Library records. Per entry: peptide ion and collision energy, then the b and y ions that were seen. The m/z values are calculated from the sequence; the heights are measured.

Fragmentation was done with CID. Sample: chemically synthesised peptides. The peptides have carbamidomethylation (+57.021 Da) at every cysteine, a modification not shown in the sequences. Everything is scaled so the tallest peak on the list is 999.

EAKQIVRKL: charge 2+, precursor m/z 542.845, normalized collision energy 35
201.0870/85 (b2);260.1969/42 (y2);285.6659/32 (b5++);329.1819/32 (b3);378.7581/21 (y6++);413.2507/42 (b7++);
416.2980/223 (y3);442.8056/340 (y7++);457.2405/53 (b4);477.2982/999 (b8++);478.3242/287 (y8++);515.3664/255 (y4);
570.3246/21 (b5);628.4504/255 (y5);669.3930/42 (b6);756.5090/372 (y6);825.4941/53 (b7);884.6040/11 (y7)

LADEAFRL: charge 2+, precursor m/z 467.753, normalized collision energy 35
185.1284/220 (b2);288.2030/100 (y2);300.1554/110 (b3);375.6927/80 (y6++);402.2060/300 (b7++);411.2112/50 (y7++);
429.1980/140 (b4);435.2714/280 (y3);500.2351/100 (b5);506.3085/290 (y4);635.3511/170 (y5);647.3035/50 (b6);
750.3781/999 (y6);803.4046/70 (b7);821.4152/130 (y7)

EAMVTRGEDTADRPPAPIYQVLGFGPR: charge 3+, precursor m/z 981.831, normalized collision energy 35
329.1932/20 (y3);332.1275/20 (b3);476.2616/20 (y4);532.2435/20 (b5);533.2831/30 (y5);581.2639/20 (b11++);
623.8508/20 (y11++);638.7773/50 (b12++);646.3671/40 (y6);688.3447/40 (b6);707.8957/30 (y13++);716.8279/140 (b13++);
745.4355/50 (y7);756.4221/160 (y14++);813.8807/40 (b15++);834.4727/999 (y15++);849.3992/70 (b16++);873.4941/80 (y8);
874.4088/100 (b8);891.9861/70 (y16++);927.5047/90 (y17++);954.4677/120 (b18++);989.4357/240 (b9);1035.5420/140 (y19++);
1036.5575/80 (y9);1090.4834/40 (b10);1100.0286/140 (b20++);1128.5740/210 (y21++);1149.6415/80 (y10);1161.5205/50 (b11);
1206.6245/50 (y22++);1234.6156/50 (b23++);1246.6942/160 (y11);1257.1484/20 (y23++);1276.5474/320 (b12);1306.6826/20 (y24++);
1308.1498/60 (b24++);1317.7313/30 (y12);1336.6605/60 (b25++);1372.2029/30 (y25++);1385.1869/40 (b26++);1407.7214/20 (y26++);
1414.7842/60 (y13);1432.6486/20 (b13);1511.8369/320 (y14);1667.9380/20 (y15)

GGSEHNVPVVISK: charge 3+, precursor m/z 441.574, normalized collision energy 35
223.6523/10 (y4++);234.1448/30 (y2);321.7129/999 (y6++);341.1512/400 (b7++);347.2289/50 (y3);389.6776/170 (b8++);
446.2973/80 (y4);468.1837/10 (b5);488.7460/50 (b10++);545.3657/100 (y5);561.3193/30 (y10++);582.2267/10 (b6);
604.8353/150 (y11++);642.4185/859 (y6);681.2951/280 (b7)

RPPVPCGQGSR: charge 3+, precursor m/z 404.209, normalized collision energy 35
176.1106/50 (b3++);225.6448/40 (b4++);252.6299/10 (y5++);254.1611/60 (b2);274.1712/10 (b5++);319.1725/50 (y3);
354.1865/120 (b6++);381.1716/999 (y7++);382.6972/40 (b7++);447.2310/100 (y4);450.2823/450 (b4);479.2322/10 (y9++);
504.2525/90 (y5);664.2831/20 (y6);761.3359/100 (y7)

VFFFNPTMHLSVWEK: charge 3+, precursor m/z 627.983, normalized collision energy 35
247.1441/60 (b2);394.2125/20 (b3);614.3132/40 (y10++);671.3347/40 (y11++);744.8688/110 (y12++);818.4030/999 (y13++);
891.9373/70 (y14++)

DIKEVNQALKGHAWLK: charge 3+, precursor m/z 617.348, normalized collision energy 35
229.1183/57 (b2);243.6316/29 (b4++);260.1969/57 (y2);356.2005/57 (y6++);357.2133/57 (b3);414.2165/57 (b7++);
420.2480/57 (y7++);446.2762/57 (y3);449.7351/29 (b8++);476.7900/86 (y8++);486.2558/114 (b4);512.3085/57 (y9++);
517.3133/114 (y4);570.3246/57 (b10++);576.3378/86 (y10++);585.3243/114 (b5);598.8353/143 (b11++);633.3593/171 (y11++);
654.3722/86 (y5);667.3647/86 (b12++);682.8935/285 (y12++);699.3672/86 (b6);702.8834/114 (b13++);711.3937/371 (y6);
747.4148/999 (y13++);795.9230/228 (b14++);811.4623/656 (y14++);827.4258/57 (b7);839.4886/200 (y7);852.4650/514 (b15++);
898.4629/57 (b8);952.5727/86 (y8);1011.5469/57 (b9);1023.6098/29 (y9)

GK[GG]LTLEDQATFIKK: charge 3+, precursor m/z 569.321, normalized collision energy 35
275.2078/10 (y2);300.1666/60 (b2);388.2918/10 (y3);413.2507/60 (b3);418.2554/40 (y7++);436.2296/10 (b7++);
475.7689/50 (y8++);514.2984/20 (b4);535.3602/40 (y4);540.2902/50 (y9++);596.8323/80 (y10++);627.3824/30 (b5);
636.4079/60 (y5);647.3561/350 (y11++);703.8981/999 (y12++);707.4450/60 (y6);756.4250/30 (b6);824.9670/10 (y13++);
835.5036/20 (y7);871.4520/30 (b7);950.5306/20 (y8);1079.5731/10 (y9)

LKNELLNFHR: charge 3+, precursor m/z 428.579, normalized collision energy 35
175.1190/60 (y1);230.1268/40 (y3++);242.1863/110 (b2);243.1396/20 (b4++);287.1483/100 (y4++);299.6816/20 (b5++);
312.1779/110 (y2);343.6903/80 (y5++);356.2292/60 (b3);400.2323/100 (y6++);413.2451/60 (b7++);459.2463/190 (y3);
464.7536/30 (y7++);485.2718/40 (b4);486.7793/30 (b8++);521.7751/999 (y8++);555.3087/60 (b9++);573.2892/350 (y4);
585.8226/190 (y9++);598.3559/150 (b5);686.3733/90 (y5);711.4399/60 (b6);799.4573/50 (y6);825.4828/20 (b7)

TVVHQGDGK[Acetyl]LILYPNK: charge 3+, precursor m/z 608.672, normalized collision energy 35
201.1234/20 (b2);261.1557/20 (y2);300.1918/20 (b3);317.6816/10 (y5++);358.2085/270 (y3);374.2236/140 (y6++);
430.7657/180 (y7++);482.7460/360 (b9++);515.8184/30 (y8++);521.2719/849 (y4);539.2880/529 (b10++);544.3292/50 (y9++);
595.8300/999 (b11++);622.3307/10 (b6);630.3533/10 (y11++);634.3559/889 (y5);652.3721/899 (b12++);733.9037/490 (b13++);
737.3577/30 (b7);747.4399/589 (y6);762.9121/20 (y13++);782.4301/30 (b14++);794.3792/20 (b8);812.4463/210 (y14++);
839.4516/190 (b15++);860.5240/230 (y7);861.9805/130 (y15++);964.4847/140 (b9);1077.5687/110 (b10);1190.6528/20 (b11)